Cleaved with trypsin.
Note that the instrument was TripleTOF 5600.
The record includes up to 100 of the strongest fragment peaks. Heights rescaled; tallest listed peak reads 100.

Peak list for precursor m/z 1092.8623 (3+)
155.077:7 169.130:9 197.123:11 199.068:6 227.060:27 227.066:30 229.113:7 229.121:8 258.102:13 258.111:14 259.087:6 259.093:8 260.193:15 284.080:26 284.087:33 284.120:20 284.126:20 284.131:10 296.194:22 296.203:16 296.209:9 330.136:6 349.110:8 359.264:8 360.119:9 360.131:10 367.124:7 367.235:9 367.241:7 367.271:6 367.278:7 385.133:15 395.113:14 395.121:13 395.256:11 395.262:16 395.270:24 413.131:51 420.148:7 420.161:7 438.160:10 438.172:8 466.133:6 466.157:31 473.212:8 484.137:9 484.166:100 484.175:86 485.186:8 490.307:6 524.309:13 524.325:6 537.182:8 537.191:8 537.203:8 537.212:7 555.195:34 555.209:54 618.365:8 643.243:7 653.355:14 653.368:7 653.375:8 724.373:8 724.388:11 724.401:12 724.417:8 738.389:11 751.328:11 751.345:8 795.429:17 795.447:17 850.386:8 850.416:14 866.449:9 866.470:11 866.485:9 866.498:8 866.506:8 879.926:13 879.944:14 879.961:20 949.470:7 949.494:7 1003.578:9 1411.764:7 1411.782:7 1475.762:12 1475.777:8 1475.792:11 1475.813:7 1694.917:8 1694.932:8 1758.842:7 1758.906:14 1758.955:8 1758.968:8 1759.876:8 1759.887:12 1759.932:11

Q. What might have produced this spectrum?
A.
- (+42.01)-S(+79.97)DGEAAPVVVEEAAAPGEPM(+15.99)DINTAVQMVLK, confident

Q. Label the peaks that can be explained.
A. 227.066 = b2-H3PO4, 258.111 = internal-GEA, 260.193 = y2, 284.087 = b3-H3PO4, 284.126 = internal-PGE, 359.264 = y3, 367.235 = internal-APVV, 413.131 = b4-H3PO4, 484.166 = b5-H3PO4, 490.307 = y4, 524.309 = internal-PVVVE, 555.209 = b6-H3PO4, 618.365 = y5, 643.243 = internal-PGEPM(+15.99)D, 653.355 = internal-PVVVEE, 738.389 = y13(2+), 751.328 = b8-H3PO4, 850.386 = b9-H3PO4, 879.944 = y16(2+), 949.470 = b10-H3PO4, 1003.578 = y9, 1411.764 = y13-CH4SO, 1475.762 = y13, 1758.906 = y16